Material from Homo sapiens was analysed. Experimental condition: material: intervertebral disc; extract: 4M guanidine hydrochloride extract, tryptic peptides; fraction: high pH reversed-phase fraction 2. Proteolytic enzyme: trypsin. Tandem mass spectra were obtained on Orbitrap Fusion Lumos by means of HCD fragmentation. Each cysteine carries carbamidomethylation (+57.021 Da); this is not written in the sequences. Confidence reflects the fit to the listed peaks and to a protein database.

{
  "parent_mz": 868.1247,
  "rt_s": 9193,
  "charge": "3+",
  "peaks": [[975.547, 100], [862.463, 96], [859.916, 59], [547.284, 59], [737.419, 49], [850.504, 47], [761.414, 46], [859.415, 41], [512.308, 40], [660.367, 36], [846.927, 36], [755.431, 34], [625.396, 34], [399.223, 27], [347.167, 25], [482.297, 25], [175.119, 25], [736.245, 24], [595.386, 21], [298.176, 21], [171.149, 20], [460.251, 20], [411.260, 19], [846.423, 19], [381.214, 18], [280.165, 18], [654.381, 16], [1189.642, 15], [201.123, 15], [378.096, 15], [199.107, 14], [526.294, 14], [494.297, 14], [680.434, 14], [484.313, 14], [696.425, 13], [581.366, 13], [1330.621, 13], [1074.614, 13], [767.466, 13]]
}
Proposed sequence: VVP[+15.9949]TVLALGSDVDMDVLTTLSLGDR
Probability correct: 0.99
PTMs: oxidation on P3
Elemental formula: C112H192N28O40S
Calculated monoisotopic mass: 2601.3571 Da
Mass error: -1.9 ppm
Explained intensity: 57%
Bonds covered: 13 of 24
Source protein: Collagen alpha-2(VI) chain (COL6A2, P12110)
Residues: 969-993
Precursor neutral mass: 2601.352 Da
Peptide ends: one end was not made by the enzyme
Residues whose order the peaks leave open: V1-V5, L8-M14, G23-D24
Marked peaks: 171.149 = a_2+, 175.119 = y_1+, 201.123 = int TV, 347.167 = y_3+, 381.214 = y_7++, 460.251 = y_4+, 484.313 = a_5+, 494.297 = b_5-H2O+, 512.308 = b_5+, 547.284 = y_5+, 625.396 = b_6+, 660.367 = y_6+, 696.425 = b_7+, 761.414 = y_7+, 859.916 = y_16-H2O++, 862.463 = y_8+, 975.547 = y_9+, 1074.614 = y_10+, 1189.642 = y_11+